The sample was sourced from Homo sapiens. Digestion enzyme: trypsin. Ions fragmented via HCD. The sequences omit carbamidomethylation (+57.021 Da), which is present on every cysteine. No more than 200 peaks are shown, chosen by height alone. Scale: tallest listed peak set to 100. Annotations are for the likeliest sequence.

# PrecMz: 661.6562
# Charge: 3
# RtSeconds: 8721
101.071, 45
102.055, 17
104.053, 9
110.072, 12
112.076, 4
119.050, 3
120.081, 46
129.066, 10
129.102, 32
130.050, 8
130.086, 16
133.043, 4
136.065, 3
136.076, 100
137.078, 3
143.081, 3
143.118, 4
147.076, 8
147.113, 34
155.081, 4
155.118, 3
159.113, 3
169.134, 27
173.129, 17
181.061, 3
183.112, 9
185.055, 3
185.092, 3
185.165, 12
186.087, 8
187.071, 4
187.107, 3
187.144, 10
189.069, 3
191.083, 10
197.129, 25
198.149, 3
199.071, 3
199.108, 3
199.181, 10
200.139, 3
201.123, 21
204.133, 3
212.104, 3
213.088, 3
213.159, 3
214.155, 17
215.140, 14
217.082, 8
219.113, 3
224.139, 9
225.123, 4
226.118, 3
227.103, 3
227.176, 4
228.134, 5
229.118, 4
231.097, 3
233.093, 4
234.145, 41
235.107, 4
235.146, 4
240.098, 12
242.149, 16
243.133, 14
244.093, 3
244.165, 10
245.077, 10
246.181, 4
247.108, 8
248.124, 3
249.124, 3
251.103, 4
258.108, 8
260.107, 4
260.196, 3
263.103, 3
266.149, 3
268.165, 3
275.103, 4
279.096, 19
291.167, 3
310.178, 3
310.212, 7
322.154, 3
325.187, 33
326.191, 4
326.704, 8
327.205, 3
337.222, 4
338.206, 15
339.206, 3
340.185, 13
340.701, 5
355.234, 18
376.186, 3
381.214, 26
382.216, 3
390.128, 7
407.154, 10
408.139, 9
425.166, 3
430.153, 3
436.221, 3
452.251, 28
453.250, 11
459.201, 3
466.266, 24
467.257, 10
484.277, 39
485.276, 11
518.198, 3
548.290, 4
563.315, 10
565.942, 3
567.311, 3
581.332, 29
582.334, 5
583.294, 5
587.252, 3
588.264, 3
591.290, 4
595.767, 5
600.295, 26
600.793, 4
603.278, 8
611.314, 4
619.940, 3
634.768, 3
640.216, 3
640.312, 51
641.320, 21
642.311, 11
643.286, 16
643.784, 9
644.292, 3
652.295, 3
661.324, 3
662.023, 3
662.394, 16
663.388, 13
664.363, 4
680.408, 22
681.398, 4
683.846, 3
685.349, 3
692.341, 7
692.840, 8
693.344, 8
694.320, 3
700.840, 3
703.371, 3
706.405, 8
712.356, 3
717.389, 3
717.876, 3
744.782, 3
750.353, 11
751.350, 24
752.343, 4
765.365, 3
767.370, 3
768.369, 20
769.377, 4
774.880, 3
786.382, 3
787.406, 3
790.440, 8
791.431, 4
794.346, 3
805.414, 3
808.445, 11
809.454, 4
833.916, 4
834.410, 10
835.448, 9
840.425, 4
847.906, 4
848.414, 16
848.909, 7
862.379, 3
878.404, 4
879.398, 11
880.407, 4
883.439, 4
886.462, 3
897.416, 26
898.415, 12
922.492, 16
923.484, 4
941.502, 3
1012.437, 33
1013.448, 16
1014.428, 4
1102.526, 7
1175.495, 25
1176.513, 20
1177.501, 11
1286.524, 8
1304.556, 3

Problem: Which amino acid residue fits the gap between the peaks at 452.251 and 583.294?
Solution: They sit 131.043 apart, and that matches methionine (M) (residue mass 131.040).

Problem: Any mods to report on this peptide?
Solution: No, none.

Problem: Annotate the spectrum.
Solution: y1+ +K 147.113; y2+ +S 234.145; y3+ +F 381.214; y4+ +A 452.251; y5+ +M 583.294; y6+ +G 640.312; y7+ +Q 768.369; y8+ +E 897.416; y9+ +D 1012.437; y10+ +Y 1175.495; y10++ 588.264; y11++ +Q 652.295; y13++ +PV 750.353; b2+ +QL 242.149; b3+ +I 355.234; b4+ +E 484.277; b5+ +P 581.332; b6+ +V 680.408; b7+ +Q 808.445; y1-H2O+ 129.102; y1-NH3+ 130.086; y7-NH3+ 751.350; y8-H2O+ 879.398; y11-NH3+ 1286.524; y11-H2O++ 643.286; b2-H2O+ 224.139; b2-NH3+ 225.123; b3-H2O+ 337.222; b3-NH3+ 338.206; b4-H2O+ 466.266; b4-NH3+ 467.257; b5-H2O+ 563.315; b7-H2O+ 790.440; b7-NH3+ 791.431; a1+ 101.071; a2+ 214.155; int PV-CO 169.134; int QG 186.087; int GM 189.069; int PV 197.129; int EP-CO 199.108; int LI-CO 199.181; int VQ-CO 200.139; int IE-CO 215.140; int DE-CO 217.082; int AF 219.113; int EP 227.103; int LI 227.176; int VQ 228.134; int FS 235.107; int EQ-H2O 240.098; int IE 243.133; int DE 245.077; int YD-CO 251.103; int EQ 258.108; int GMA 260.107; int YD 279.096; int PVQ 325.187; int IEP 340.185; int YDE-H2O 390.128; int QYD 407.154; int YDE 408.139; int PVQYD 603.278; imm. E 102.055; imm. M 104.053; imm. F 120.081; imm. Y 136.076; imm. Y 13C 137.078; y2+ 13C 235.146; int PVQ 13C 326.191; b3-NH3+ 13C 339.206; y3+ 13C 382.216; b4+ 13C 485.276; b5+ 13C 582.334; y6+ 13C 641.320; y11-H2O++ 13C 643.784; y11-H2O++ 13C2 644.292; y7+ 13C 769.377; b7+ 13C 809.454; y8-H2O+ 13C 880.407; y8+ 13C 898.415; y9+ 13C 1013.448

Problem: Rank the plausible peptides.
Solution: QLIEPVQYDEQGMAFSK - 99%

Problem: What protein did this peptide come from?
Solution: Small ribosomal subunit protein uS9m (MRPS9, P82933), residues 255 to 271.